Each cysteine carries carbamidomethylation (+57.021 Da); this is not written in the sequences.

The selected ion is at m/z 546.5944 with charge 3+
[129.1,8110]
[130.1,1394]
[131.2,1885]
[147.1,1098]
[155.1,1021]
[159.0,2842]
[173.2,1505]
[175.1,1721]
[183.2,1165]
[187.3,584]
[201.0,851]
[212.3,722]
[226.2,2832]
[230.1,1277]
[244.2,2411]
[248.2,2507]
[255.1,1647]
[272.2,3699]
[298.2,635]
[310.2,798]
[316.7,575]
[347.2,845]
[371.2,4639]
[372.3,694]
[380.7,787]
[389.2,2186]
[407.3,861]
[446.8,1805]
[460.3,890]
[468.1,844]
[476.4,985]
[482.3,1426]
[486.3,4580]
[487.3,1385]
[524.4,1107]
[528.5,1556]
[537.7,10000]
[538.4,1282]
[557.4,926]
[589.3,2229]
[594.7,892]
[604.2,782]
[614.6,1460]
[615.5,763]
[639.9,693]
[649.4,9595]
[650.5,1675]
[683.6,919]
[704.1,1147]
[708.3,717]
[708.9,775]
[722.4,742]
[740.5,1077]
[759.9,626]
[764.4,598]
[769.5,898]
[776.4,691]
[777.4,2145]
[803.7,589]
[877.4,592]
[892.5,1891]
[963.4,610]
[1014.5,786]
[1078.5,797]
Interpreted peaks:
ion	m/z
y1	147.1
y2	248.2
y3	347.2
y4	460.3
y5	557.4
y6	614.6
y9	963.4
y9 2+	482.3
y10	1078.5
y11 2+	604.2
y14 2+	740.5
b2	159.0
b9	877.4
y1-H2O	129.1
y2-H2O	230.1
y15-H2O 2+	759.9
a2	131.2
y6 isotope	615.5
Leading candidate: TGDGTKDSDM[+15.9949]GPLVTK
Estimated confidence: confident
Other possibilities: nothing close
Modifications: oxidation on M10
Calculated monoisotopic mass: 1636.7614 Da
Error: -0.0 ppm
Bond coverage: 11 of 15
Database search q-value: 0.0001
From protein: methylmalonate-semialdehyde dehydrogenase (CoA acylating) (MSMEI_2387, I7FBH2)
Stretches of unproven order: T1-G2, D3-T5, S8-D9

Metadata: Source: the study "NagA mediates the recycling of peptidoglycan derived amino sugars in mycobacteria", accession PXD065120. Sample source (organism): Mycolicibacterium smegmatis. Cells grown in 7H9 to OD600 0.8, lysed by lysozyme, bead-beating and sonication; proteins run briefly on SDS-PAGE, in-gel trypsin digestion; nanoLC on Orbitrap Fusion, HCD, label-free. Conditions of this sample: material: whole cells; medium: Middlebrook 7H9; time: mid-exponential phase (OD600 0.8); genotype: wild type. Digest: trypsin. MS instrument: Orbitrap Fusion. Fragment m/z values are accurate only to about 0.5.